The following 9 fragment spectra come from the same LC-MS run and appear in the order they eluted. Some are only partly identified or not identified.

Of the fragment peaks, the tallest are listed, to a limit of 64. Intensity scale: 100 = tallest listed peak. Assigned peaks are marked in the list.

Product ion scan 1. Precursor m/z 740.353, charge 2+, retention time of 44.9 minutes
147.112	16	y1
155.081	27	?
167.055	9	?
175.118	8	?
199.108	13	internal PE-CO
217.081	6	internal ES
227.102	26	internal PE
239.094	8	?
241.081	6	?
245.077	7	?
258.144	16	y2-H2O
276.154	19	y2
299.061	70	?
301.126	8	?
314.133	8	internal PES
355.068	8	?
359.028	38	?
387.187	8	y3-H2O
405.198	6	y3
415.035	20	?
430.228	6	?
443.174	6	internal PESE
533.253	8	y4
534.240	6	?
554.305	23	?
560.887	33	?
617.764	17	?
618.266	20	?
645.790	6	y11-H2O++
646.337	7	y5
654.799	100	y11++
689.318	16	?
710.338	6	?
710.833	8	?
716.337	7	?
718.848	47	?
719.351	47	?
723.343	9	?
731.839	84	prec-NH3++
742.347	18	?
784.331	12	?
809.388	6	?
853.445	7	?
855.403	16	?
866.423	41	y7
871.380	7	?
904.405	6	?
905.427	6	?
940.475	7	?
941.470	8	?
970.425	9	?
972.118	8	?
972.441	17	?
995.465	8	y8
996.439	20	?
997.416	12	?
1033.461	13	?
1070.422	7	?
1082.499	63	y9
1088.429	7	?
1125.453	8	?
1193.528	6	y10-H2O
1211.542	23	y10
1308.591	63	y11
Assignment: [+43.0058]-KPESEGYLQEEK [very high]
Mods: carbamylation on the N-terminus
Chemical formula: C63H98N16O25

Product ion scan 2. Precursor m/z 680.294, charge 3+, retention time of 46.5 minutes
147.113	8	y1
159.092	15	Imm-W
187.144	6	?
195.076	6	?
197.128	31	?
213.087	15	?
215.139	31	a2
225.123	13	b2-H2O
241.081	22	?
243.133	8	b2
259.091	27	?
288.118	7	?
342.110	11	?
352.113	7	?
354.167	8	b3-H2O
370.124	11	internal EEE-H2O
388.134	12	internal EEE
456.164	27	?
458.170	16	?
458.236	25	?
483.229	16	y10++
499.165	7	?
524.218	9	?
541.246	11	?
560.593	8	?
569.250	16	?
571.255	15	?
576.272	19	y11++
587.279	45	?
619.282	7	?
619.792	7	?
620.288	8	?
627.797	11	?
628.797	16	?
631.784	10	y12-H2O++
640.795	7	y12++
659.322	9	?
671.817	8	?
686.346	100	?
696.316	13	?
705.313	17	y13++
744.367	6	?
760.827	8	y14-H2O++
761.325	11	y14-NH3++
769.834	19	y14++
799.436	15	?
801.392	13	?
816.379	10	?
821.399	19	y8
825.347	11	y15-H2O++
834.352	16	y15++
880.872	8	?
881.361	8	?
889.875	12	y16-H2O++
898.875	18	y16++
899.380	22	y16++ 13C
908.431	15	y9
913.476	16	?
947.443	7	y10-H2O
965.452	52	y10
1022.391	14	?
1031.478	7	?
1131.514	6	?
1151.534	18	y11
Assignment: ELEEEEEWGSGSEDASKK [very high]
Mods: none
Chemical formula: C84H127N21O38

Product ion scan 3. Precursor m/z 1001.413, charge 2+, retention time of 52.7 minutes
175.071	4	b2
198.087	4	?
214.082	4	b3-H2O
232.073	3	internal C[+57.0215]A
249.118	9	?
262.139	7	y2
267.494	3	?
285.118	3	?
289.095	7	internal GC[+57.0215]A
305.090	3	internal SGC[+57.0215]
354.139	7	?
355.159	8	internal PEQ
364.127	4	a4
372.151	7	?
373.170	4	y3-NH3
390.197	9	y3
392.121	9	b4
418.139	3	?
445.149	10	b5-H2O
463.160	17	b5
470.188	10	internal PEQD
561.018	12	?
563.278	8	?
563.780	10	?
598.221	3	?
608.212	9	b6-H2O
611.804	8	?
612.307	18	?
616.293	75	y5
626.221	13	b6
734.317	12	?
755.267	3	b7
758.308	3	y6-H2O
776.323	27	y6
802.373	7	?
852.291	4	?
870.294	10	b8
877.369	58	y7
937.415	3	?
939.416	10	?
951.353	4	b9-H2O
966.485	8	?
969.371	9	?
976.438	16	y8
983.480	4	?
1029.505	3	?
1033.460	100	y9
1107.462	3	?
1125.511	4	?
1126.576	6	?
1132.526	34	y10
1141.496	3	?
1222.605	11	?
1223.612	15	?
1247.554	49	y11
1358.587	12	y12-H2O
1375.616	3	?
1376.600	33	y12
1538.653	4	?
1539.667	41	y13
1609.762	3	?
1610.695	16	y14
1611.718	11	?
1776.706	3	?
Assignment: SSGC[+57.0215]AYQ[+0.9840]DVGVTC[+57.0215]PEQDK [very high]
Mods: carbamidomethylation on C4, deamidation on Q7 and carbamidomethylation on C13
Chemical formula: C80H124N22O34S2

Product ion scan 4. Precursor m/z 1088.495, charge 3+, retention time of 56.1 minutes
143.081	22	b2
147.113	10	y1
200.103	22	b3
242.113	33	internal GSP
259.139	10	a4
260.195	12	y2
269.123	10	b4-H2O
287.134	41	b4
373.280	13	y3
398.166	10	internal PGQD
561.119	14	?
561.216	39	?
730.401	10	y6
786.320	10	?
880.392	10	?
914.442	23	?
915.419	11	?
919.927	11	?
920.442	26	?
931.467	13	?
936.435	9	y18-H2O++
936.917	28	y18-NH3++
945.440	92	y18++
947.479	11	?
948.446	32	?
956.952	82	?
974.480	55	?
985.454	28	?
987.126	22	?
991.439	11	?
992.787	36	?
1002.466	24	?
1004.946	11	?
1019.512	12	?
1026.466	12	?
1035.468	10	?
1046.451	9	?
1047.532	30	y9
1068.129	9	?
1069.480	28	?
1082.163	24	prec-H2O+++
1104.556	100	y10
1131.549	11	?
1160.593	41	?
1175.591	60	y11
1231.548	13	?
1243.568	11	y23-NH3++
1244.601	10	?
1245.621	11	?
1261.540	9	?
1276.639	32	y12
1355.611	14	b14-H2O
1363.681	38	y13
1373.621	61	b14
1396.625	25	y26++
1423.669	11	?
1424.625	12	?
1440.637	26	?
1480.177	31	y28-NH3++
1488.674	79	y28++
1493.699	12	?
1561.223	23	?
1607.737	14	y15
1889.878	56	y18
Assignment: AAGSPSSSDQDEKLPGQDESTAGTSEQNDILK via the M+1 peak [high]
Mods: none
Chemical formula: C131H212N38O59

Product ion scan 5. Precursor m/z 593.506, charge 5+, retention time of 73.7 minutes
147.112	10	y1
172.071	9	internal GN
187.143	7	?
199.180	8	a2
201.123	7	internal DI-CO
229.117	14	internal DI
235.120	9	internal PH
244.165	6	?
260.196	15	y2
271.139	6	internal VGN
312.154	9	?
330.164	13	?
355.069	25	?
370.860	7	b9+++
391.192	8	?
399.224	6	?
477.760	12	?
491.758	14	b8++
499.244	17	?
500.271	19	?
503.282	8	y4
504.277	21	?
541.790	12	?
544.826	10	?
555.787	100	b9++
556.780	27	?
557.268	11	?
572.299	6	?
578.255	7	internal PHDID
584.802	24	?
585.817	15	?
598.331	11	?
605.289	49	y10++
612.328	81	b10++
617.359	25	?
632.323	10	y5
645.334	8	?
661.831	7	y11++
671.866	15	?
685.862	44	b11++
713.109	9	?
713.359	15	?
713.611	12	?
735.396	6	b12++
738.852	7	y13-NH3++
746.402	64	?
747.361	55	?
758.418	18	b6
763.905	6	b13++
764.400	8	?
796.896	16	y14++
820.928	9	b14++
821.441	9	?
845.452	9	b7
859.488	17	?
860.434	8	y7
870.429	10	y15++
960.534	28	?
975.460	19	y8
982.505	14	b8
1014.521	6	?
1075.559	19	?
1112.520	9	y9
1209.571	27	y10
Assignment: IIRYPDSHQLFVGNLPHDIDENELK via the M+1 peak [high]
Mods: none
Chemical formula: C133H204N36O41

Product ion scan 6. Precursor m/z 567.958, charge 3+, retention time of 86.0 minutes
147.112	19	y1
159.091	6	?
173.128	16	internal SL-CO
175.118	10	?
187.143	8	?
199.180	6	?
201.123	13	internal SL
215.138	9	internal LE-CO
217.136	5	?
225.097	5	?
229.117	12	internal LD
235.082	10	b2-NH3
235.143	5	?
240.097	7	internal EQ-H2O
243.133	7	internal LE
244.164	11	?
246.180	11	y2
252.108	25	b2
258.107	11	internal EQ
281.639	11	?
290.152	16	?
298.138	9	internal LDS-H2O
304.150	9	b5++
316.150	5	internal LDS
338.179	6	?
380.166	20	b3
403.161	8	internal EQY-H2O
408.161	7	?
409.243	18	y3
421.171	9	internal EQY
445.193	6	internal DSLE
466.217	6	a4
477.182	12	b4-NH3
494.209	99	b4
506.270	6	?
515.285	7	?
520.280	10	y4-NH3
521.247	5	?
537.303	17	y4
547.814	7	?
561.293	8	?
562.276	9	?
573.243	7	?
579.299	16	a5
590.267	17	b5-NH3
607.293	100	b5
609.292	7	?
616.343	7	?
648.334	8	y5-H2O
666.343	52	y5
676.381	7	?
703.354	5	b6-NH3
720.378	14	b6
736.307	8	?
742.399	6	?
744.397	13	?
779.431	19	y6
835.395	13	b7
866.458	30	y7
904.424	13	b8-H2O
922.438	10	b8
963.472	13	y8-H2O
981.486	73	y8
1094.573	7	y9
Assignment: NHQNLLDSLEQYVK via the M+1 peak [high]
Mods: none
Chemical formula: C74H117N21O25

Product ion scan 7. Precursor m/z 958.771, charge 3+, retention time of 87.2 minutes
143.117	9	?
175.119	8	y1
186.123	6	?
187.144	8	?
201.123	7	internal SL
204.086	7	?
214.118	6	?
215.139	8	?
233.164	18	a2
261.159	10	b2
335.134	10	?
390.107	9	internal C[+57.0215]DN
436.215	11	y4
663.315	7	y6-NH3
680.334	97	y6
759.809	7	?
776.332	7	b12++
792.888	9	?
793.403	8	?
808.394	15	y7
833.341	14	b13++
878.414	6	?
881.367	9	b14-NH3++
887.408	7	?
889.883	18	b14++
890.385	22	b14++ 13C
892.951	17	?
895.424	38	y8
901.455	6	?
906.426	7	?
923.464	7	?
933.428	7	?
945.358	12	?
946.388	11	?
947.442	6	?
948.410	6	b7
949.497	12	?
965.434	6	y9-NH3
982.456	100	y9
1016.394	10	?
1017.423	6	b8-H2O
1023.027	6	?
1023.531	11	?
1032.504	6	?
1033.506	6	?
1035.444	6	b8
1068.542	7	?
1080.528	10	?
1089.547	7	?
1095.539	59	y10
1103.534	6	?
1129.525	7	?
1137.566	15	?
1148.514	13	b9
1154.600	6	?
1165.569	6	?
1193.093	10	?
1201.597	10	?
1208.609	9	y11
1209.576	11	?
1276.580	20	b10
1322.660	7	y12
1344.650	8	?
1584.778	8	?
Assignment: FLENFC[+57.0215]HSLQC[+57.0215]DNLLSSQPFSSSR via the M+1 peak [high]
Mods: carbamidomethylation on C6 and carbamidomethylation on C11
Chemical formula: C123H185N35O41S2

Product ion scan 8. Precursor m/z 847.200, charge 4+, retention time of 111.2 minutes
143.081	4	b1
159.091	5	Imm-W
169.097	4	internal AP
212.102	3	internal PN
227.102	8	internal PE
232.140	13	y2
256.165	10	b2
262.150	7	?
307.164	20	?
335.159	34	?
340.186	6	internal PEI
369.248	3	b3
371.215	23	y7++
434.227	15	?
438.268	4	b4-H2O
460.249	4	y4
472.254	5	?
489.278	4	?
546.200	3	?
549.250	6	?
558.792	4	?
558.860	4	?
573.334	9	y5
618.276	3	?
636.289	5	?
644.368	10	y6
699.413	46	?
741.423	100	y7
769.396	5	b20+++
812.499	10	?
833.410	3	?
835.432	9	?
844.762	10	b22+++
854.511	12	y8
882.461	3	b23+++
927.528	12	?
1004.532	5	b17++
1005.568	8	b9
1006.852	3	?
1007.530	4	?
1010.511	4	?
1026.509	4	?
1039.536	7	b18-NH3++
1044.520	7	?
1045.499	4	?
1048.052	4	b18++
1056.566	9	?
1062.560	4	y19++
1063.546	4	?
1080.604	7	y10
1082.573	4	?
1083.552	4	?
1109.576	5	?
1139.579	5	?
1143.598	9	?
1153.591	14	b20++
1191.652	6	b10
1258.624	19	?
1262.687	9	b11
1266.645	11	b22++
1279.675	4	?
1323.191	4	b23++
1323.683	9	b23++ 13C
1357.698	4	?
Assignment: [+43.0058]-VLLSLEHGLWAPNLHFHSPNPEIPALLDGR [very high]
Mods: carbamylation on the N-terminus
Chemical formula: C156H237N43O42

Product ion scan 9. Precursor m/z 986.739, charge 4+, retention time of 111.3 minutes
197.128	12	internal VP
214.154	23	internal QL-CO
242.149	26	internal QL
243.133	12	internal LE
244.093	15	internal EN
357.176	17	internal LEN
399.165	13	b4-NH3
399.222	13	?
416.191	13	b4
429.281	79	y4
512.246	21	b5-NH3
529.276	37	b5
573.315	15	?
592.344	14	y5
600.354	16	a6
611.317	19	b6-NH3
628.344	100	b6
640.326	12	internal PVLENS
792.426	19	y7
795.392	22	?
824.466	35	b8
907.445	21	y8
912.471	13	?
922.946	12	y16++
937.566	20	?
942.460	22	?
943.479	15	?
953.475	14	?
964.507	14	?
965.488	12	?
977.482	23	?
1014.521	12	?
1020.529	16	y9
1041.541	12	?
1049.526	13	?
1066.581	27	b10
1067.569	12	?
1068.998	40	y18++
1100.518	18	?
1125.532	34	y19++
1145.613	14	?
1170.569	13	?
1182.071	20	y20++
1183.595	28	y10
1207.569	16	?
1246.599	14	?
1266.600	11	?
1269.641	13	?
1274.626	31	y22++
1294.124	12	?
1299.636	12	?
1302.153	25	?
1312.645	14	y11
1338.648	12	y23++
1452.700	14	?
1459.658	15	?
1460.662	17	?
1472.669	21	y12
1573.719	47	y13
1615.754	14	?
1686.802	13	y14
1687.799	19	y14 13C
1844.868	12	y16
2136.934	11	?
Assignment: NPFGLVPVLENSQGQLIYESAITC[+57.0215]EYLDEAYPGKK via the M+1 peak [moderate] or NPFGLVPVLEN[+0.9840]SQGQLIYESAITC[+57.0215]EYLDEAYPGKK [very low]

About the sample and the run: The sample analysed here came from Homo sapiens. Recorded for this sample: strain: NB4; material: cells; medium: RPMI-1640; method: label-free nanoLC-MS/MS, Q Exactive, Top10 HCD. enzyme=trypsin. Fragmentation mode: HCD.